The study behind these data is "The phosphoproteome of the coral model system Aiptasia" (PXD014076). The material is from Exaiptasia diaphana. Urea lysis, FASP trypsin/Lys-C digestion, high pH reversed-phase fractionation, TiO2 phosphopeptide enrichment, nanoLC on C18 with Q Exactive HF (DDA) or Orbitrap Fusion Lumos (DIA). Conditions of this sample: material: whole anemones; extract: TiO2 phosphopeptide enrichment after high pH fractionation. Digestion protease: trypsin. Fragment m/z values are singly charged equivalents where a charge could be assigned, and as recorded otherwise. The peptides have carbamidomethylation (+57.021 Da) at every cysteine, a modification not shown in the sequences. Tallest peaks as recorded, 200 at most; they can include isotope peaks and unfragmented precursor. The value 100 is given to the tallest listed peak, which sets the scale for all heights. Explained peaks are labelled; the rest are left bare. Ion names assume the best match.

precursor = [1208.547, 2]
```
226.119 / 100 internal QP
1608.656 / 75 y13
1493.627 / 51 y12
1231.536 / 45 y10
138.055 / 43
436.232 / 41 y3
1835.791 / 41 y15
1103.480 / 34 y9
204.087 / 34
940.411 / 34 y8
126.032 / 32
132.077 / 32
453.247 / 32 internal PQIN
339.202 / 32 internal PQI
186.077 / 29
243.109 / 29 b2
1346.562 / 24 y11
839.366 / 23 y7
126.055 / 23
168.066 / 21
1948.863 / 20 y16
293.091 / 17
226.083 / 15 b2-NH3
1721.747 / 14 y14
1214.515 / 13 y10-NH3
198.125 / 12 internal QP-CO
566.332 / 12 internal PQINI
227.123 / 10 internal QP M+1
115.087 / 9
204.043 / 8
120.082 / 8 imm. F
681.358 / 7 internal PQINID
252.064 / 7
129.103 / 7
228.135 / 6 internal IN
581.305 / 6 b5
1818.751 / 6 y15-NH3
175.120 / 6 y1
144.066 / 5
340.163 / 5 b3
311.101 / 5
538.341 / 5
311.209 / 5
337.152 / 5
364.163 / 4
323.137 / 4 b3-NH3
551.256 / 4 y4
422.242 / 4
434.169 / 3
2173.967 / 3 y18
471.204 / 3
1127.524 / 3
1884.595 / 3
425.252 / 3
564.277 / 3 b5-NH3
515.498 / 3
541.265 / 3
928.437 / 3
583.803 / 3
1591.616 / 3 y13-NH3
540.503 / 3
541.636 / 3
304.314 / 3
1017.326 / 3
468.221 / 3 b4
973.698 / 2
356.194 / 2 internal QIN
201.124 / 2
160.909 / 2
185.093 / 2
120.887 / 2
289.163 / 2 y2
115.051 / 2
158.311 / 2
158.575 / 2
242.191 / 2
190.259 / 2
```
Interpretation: NQPQINIDFDQYTSNSDFNR [confident, 99%]
Mods: none; Elemental formula: C103H150N30O38; Bond coverage: 16 of 19; Cleavage: one end was not made by the enzyme; Order taken from the database: N1-Q2, S14-S16